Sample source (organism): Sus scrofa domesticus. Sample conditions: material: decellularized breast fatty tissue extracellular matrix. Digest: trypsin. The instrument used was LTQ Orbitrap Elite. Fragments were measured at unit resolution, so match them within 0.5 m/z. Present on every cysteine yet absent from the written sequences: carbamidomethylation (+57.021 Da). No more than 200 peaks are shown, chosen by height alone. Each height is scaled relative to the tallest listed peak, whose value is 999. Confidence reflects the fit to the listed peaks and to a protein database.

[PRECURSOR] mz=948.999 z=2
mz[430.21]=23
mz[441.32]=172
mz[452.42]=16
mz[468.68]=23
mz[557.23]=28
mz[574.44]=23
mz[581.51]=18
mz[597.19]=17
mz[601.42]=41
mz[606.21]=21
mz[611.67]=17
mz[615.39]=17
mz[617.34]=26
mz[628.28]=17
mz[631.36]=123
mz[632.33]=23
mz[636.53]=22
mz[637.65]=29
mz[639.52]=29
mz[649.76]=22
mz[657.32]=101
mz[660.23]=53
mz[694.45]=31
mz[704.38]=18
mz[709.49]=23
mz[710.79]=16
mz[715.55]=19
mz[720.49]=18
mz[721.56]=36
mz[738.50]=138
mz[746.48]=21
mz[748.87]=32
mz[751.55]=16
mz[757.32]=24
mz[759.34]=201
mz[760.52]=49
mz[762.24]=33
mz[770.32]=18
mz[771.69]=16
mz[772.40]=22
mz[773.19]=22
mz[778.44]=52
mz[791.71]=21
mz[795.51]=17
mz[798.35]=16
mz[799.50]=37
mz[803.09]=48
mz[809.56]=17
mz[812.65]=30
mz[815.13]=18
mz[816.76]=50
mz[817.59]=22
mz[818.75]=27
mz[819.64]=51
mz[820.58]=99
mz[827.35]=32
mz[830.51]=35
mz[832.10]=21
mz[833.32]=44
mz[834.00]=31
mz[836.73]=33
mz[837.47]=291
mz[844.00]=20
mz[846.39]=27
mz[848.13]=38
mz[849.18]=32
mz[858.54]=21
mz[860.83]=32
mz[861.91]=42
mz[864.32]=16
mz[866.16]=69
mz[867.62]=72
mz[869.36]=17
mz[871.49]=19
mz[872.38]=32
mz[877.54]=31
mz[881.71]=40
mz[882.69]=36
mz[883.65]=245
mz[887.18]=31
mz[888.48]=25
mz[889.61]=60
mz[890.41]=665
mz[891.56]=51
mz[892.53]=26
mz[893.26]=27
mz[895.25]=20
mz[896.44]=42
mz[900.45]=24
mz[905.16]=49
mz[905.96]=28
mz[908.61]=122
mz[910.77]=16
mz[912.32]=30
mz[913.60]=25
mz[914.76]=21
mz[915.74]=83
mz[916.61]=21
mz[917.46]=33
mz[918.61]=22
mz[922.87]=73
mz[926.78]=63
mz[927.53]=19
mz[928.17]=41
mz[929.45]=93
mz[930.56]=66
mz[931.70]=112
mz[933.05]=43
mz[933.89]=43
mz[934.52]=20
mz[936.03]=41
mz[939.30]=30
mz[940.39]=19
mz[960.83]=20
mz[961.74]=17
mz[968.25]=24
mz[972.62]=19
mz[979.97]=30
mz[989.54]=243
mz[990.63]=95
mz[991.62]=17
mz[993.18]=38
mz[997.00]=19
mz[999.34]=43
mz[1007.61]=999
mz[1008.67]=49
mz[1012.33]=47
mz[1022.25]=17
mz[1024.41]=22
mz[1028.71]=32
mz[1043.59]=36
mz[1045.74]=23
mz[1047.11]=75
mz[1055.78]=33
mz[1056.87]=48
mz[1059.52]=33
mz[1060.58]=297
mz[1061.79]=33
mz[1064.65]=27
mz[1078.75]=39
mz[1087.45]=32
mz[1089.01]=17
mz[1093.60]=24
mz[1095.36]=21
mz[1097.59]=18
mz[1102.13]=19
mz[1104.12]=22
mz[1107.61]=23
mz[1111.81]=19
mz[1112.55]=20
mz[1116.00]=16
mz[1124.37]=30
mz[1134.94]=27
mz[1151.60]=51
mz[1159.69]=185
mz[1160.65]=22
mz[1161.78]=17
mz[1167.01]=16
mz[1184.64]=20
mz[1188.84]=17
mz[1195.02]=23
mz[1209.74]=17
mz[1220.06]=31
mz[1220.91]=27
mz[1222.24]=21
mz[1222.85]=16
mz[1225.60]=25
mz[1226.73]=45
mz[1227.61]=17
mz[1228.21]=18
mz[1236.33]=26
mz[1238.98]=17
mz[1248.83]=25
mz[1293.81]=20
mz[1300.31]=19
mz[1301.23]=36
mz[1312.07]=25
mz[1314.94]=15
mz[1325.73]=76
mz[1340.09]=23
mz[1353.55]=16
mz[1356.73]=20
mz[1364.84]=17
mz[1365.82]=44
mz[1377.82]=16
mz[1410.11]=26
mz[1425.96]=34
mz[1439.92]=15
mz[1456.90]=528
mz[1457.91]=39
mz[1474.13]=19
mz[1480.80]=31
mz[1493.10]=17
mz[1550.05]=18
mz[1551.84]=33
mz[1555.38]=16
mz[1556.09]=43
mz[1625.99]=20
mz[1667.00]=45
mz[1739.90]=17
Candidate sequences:
1) QNVVPTVVAVGSDVDADVL 0.99
Modified residues: none
Elemental formula: C82H137N21O30
Calculated monoisotopic mass: 1895.9840 Da
Bonds covered: 11 of 18
Measured neutral mass: 1895.983 Da
Specificity: one end was not made by the enzyme
Assignments:
* 631.36 = y6
* 746.48 = y7
* 890.41 = y9
* 989.54 = y10
* 1060.58 = y11
* 1159.69 = y12
* 1456.90 = y15
* 441.32 = b4
* 738.50 = b7
* 837.47 = b8
* 908.61 = b9
* 1007.61 = b10
* 1064.65 = b11
* 1151.60 = b12
* 1365.82 = b14
* 1480.80 = b15
* 1551.84 = b16
* 820.58 = b8-NH3
* 632.33 = y6 isotope
* 1008.67 = b10 isotope
* 1160.65 = y12 isotope
* 1457.91 = y15 isotope